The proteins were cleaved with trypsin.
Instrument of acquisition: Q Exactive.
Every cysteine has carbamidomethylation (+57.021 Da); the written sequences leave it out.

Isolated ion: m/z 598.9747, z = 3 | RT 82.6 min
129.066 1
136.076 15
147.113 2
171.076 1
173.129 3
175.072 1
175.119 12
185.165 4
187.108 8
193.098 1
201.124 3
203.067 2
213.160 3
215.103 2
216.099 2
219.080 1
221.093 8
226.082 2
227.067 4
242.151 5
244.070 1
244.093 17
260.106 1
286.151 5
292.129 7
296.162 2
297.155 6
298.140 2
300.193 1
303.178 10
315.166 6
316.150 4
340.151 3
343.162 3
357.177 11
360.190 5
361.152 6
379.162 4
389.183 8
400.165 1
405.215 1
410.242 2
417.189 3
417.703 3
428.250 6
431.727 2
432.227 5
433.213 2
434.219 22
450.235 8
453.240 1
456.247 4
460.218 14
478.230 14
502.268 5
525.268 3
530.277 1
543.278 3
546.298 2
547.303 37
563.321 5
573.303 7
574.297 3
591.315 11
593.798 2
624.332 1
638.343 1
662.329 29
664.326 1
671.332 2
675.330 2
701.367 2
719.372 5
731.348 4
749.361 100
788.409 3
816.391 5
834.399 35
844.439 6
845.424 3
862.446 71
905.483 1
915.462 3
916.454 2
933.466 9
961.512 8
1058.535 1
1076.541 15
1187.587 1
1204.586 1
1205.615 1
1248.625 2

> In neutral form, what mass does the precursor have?
The neutral mass is 1793.902 Da, from (m/z − 1.00728) × 3.

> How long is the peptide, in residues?
16 residues in total.

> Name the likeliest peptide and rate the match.
YGASVIQDVLSDLMQR, confident

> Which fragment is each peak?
{"129.066": "internal GA", "136.076": "imm(Y)", "173.129": "internal LS-CO", "175.072": "internal SD-CO", "175.119": "y1", "185.165": "internal VI-CO", "187.108": "internal SV", "193.098": "a2", "201.124": "internal LS", "203.067": "internal SD", "213.160": "internal VI", "215.103": "internal DV", "216.099": "internal GAS", "221.093": "b2", "242.151": "internal IQ", "244.093": "internal QD", "260.106": "internal MQ", "286.151": "y2-NH3", "292.129": "b3", "298.140": "internal LSD-H2O", "300.193": "internal SVI", "303.178": "y2", "315.166": "internal GASV", "316.150": "internal LSD", "343.162": "internal QDV", "357.177": "internal IQD", "361.152": "b4-H2O", "379.162": "b4", "417.189": "y3-NH3", "428.250": "internal SVIQ", "431.727": "y7 2+", "434.219": "y3", "450.235": "a5", "456.247": "internal VIQD", "460.218": "b5-H2O", "478.230": "b5", "530.277": "y4-NH3", "547.303": "y4", "563.321": "a6", "573.303": "b6-H2O", "574.297": "b6-H2O iso1", "591.315": "b6", "593.798": "y10-H2O 2+", "662.329": "y5", "701.367": "b7-H2O", "719.372": "b7", "731.348": "y6-H2O", "749.361": "y6", "816.391": "b8-H2O", "834.399": "b8", "844.439": "y7-H2O", "845.424": "y7-NH3", "862.446": "y7", "905.483": "a9", "915.462": "b9-H2O", "916.454": "b9-H2O iso1", "933.466": "b9", "961.512": "y8", "1058.535": "y9-H2O", "1076.541": "y9"}